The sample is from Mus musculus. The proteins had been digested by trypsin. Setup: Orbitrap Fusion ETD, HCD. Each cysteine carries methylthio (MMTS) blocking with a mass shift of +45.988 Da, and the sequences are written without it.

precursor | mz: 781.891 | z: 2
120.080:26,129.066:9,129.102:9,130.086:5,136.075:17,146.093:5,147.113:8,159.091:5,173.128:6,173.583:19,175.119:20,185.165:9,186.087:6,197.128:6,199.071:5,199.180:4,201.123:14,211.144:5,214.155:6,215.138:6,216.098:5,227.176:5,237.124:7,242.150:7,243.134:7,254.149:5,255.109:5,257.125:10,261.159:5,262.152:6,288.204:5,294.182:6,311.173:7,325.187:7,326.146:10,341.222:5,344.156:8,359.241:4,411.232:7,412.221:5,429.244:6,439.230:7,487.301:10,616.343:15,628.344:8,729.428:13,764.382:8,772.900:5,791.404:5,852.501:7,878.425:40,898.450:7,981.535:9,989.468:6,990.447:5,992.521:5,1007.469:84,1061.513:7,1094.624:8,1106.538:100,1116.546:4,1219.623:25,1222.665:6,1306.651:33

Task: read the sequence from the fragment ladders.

The 2+ precursor at m/z 781.891 corresponds to a neutral mass of 1561.767 Da.

y ions read from the C-terminal end; the starting point is water plus a proton (19.018):
y1 175.119: +156.101 = R
y2 288.204: +113.085 = L/I
y3 359.241: +71.037 = A
y4 487.301: +128.060 = Q
y5 616.343: +129.042 = E
y6 729.428: +113.085 = L/I
y7 878.425: +148.997 = C(+45.99)
y8 1007.469: +129.044 = E
y9 1106.538: +99.069 = V
y10 1219.623: +113.085 = L/I
y11 1306.651: +87.028 = S
The gap from the last y ion to the whole peptide (MH+) is 256.12, which corresponds to a mass that would fit Q + Q

b fragments, read from the N-terminus, starting with one proton (1.007):
b 129.066: +128.059 = a gap that could be Q, or A + G
b 257.125: +128.059 = Q
b 344.156: +87.031 = S

Together the steps give [gap 128.059]QSLVECLEQALR, with each open stretch written as its mass. Read L as L or I.

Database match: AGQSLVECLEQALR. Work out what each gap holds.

128.059: AG, 128.059 by calculation
Total: 1561.759 Da calculated, 1561.767 Da from the precursor.

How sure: 0.99
Assigned peaks: y9+ 1106.538 | y8+ 1007.469 | y7+ 878.425 | y11+ 1306.651 | y10+ 1219.623 | y1+ 175.119 | y5+ 616.343 | int(SL) 201.123 | y6+ 729.428 | b4-H2O+ 326.146 | b3+ 257.125 | y4+ 487.301 | b2+ 129.066 | b4+ 344.156 | int(LE) 243.134 | b5-H2O+ 439.230 | int(SL-CO) 173.128 | y8-H2O+ 989.468 | int(GQ) 186.087 | int(LE-CO) 215.138 | y8-NH3+ 990.447 | y2+ 288.204 | int(QS) 216.098 | y3+ 359.241